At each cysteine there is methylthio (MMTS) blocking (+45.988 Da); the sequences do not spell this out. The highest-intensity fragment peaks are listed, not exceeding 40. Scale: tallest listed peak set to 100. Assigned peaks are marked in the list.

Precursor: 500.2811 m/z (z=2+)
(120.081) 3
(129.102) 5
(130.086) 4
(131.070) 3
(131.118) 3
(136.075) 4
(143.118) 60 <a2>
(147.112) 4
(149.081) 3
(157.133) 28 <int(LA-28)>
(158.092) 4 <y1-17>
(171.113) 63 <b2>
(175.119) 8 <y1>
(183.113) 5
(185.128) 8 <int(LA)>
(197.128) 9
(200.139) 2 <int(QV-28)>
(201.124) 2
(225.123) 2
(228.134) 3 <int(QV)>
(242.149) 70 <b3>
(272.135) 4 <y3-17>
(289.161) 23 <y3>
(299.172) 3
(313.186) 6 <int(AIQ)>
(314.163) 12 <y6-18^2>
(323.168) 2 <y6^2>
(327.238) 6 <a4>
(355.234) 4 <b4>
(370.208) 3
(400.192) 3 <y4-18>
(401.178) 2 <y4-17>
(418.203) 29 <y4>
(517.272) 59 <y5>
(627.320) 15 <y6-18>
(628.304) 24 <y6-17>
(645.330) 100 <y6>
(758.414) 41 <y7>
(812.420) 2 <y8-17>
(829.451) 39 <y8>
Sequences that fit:
1. GLAIQVEGGR [0.99]
Formula: C42H74N14O14
Precursor mass error: -3.2 ppm
Explained intensity: 92%
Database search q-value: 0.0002
Organism: Marchantia polymorpha
Observed mass: 998.548 Da
Order taken from the database: G1-L2

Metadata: Derived from Marchantia polymorpha. Digested with trypsin. The spectra come from Orbitrap Exploris 480, and fragmentation was by HCD.